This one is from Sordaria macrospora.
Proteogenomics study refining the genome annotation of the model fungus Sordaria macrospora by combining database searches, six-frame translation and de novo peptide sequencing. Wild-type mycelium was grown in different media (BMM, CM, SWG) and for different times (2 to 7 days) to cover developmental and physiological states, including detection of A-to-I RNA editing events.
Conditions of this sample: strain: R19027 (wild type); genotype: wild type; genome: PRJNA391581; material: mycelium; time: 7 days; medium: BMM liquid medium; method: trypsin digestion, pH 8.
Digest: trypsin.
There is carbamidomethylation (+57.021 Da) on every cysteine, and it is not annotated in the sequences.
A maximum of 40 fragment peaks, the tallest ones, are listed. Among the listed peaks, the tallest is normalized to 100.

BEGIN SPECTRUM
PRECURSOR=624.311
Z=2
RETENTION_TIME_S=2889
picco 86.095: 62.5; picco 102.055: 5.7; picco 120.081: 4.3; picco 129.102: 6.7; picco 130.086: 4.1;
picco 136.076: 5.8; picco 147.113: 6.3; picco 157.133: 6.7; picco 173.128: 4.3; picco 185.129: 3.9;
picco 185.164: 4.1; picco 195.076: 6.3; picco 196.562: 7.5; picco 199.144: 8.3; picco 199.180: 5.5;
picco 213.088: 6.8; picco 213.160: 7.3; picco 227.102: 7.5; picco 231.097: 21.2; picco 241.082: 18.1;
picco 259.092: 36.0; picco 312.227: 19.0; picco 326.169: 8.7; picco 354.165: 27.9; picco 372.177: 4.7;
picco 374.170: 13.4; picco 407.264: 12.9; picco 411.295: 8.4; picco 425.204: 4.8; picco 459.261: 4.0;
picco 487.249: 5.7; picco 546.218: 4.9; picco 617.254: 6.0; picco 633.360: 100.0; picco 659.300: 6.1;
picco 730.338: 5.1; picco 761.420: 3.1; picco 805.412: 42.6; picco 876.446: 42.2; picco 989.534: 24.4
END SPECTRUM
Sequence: EELAGDPEFLK (99%)
Calculated mass: 1246.6081 Da
Cleavages seen: 6 of 10
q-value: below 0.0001
Taxon: Sordaria macrospora
Order taken from the database: G5-D6, P7-E8, F9-L10
Annotation: {"147.113": "y1", "407.264": "y3", "633.360": "y5", "805.412": "y7", "876.446": "y8", "989.534": "y9", "259.092": "b2", "372.177": "b3", "129.102": "y1-H2O", "130.086": "y1-NH3", "241.082": "b2-H2O", "354.165": "b3-H2O", "425.204": "b4-H2O", "102.055": "a1", "231.097": "a2", "157.133": "int LA-CO", "185.129": "int LA", "213.088": "int DP", "227.102": "int PE", "374.170": "int PEF", "86.095": "L/I immonium", "120.081": "F immonium"}